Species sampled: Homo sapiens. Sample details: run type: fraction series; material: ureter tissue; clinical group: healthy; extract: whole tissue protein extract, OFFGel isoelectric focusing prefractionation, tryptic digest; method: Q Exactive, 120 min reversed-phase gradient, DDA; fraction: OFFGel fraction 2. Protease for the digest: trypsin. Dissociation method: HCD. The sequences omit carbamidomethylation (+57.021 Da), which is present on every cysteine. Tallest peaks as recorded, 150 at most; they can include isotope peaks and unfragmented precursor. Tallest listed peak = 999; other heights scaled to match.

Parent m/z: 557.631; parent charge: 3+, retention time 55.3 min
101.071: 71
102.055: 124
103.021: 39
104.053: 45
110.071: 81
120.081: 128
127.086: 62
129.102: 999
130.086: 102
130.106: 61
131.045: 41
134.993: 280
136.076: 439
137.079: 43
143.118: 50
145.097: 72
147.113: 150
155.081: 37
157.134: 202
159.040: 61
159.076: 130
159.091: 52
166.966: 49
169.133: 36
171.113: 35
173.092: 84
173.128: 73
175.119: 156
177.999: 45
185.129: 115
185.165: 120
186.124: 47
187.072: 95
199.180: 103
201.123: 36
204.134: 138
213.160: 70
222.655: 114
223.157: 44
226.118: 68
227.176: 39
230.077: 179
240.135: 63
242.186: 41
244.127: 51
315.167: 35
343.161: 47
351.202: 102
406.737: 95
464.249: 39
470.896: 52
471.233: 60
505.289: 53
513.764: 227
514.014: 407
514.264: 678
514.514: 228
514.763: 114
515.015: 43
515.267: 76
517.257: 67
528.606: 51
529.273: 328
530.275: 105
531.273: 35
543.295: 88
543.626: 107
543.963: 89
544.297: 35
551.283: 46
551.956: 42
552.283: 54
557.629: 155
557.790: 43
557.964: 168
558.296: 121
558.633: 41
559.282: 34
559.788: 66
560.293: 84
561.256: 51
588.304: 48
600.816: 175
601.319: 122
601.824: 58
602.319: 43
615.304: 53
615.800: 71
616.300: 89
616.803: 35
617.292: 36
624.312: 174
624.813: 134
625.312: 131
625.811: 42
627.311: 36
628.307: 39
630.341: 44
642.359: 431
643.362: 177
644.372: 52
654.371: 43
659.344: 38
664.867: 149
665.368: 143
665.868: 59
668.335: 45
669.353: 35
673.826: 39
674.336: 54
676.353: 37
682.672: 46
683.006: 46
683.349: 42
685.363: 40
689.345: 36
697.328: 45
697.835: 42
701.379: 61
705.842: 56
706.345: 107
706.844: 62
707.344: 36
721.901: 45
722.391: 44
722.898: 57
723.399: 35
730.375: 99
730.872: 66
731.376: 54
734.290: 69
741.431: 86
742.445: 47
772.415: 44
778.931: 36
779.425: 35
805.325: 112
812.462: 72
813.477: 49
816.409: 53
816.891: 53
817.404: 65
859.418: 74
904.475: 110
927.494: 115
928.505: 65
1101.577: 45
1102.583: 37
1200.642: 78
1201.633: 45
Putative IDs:
  [+43.0058]-DALKSSVDAVKYFGK (confidence 99%)
PTMs: carbamylation on the N-terminus; Molecular formula: C75H119N19O24; Calculated mass: 1669.8675 Da; Protein: Collagen alpha-1(VI) chain (COL6A1, P12109); Location: 111-125; Residues the ladder does not order: S5-V7
Identified fragments:
120.081 F immonium
129.102 y1-H2O+
130.086 y1-NH3+
130.106 y1-H2O+ M+1
131.045 a1+
136.076 Y immonium
137.079 Y immonium M+1
147.113 y1+
159.040 b1+
186.124 y2-H2O+
204.134 y2+
230.077 b2+
315.167 a3+
343.161 b3+
351.202 y3+
406.737 y7++
464.249 y8++
514.264 y4+
551.956 p-NH3+++
557.629 p+++
557.964 p+++ M+1
558.296 p+++ M+2
558.633 p+++ M+3
600.816 y11++
601.319 y11++ M+1
601.824 y11++ M+2
627.311 b6-H2O+
642.359 y5+
643.362 y5+ M+1
664.867 y12++
665.368 y12++ M+1
665.868 y12++ M+2
741.431 y6+
812.462 y7+
859.418 b8+
927.494 y8+
928.505 y8+ M+1
1200.642 y11+